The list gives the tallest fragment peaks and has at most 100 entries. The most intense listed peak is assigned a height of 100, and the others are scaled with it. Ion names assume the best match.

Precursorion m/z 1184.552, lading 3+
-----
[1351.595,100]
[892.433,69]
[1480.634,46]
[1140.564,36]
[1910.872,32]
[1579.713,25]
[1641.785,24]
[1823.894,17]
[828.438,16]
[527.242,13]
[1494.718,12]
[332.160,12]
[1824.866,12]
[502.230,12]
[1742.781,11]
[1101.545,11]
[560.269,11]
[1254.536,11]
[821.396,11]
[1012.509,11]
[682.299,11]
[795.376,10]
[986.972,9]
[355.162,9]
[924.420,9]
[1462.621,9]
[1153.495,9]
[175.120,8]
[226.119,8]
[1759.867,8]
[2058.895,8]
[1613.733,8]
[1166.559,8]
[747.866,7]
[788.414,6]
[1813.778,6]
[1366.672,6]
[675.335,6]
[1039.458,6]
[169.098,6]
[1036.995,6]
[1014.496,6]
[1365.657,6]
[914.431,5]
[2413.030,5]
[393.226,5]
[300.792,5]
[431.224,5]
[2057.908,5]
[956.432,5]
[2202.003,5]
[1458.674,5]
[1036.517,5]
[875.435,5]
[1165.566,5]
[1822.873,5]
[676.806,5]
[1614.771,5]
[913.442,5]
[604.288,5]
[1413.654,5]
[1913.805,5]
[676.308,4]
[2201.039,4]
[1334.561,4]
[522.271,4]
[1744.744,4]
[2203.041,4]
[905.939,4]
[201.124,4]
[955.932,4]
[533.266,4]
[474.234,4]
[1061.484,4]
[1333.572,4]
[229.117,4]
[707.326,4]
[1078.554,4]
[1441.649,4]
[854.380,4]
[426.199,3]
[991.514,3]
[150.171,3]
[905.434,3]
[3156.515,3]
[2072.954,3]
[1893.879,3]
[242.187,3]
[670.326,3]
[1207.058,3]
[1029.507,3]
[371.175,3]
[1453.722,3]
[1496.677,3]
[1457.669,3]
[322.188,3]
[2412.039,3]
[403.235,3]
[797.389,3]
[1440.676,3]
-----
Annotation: 175.120: y1 | 322.188: y2 | 393.226: y3 | 522.271: y4 | 682.299: y5 | 795.376: y6 | 924.420: y7 | 1039.458: y8 | 1153.495: y9 | 1254.536: y10 | 1351.595: y11 | 676.308: y11^2 | 1480.634: y12 | 1579.713: y13 | 1742.781: y14 | 1813.778: y15 | 1910.872: y16 | 955.932: y16^2 | 2057.908: y17 | 2412.039: y20 | 242.187: b2 | 533.266: b4 | 604.288: b5 | 675.335: b6 | 788.414: b7 | 875.435: b8 | 1012.509: b9 | 1140.564: b10 | 1365.657: b12 | 1494.718: b13 | 747.866: b13^2 | 1641.785: b14 | 821.396: b14^2 | 905.434: b16^2 | 986.972: b17^2 | 1036.517: b18^2 | 2201.039: b19 | 1333.572: y11-H2O | 1334.561: y11-NH3 | 1462.621: y12-H2O | 169.098: int(PA) | 201.124: int(LS) | 226.119: int(QP) | 229.117: int(VE) | 332.160: int(PAY) | 355.162: int(PQE) | 502.230: int(PQEF) | 560.269: int(PAYVE) | 676.806: y11^2 isotope | 905.939: b16^2 isotope | 956.432: y16^2 isotope | 1366.672: b12 isotope | 2058.895: y17 isotope | 2413.030: y20 isotope
Best match: KLC(cam)MAALSHQPQEFPAYVEPTNDEIC(cam)EAFR - very strong
Modifications: carbamidomethylation on C3 and carbamidomethylation on C26 | Explained intensity: 66% | Backbone bonds with an ion: 26 of 29 | Organism: Rattus norvegicus | Residues whose order the peaks leave open: K1-L2, C3-M4, P11-Q12

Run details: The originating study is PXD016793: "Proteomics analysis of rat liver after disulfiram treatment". organism=Rattus norvegicus. Experimental condition: strain: Sprague-Dawley; material: liver; treatment: disulfiram; dose: 100 mg/kg body weight; medium: standard diet; time: 12 weeks. Proteolytic enzyme: trypsin. MS/MS on Q Exactive, fragmentation by HCD.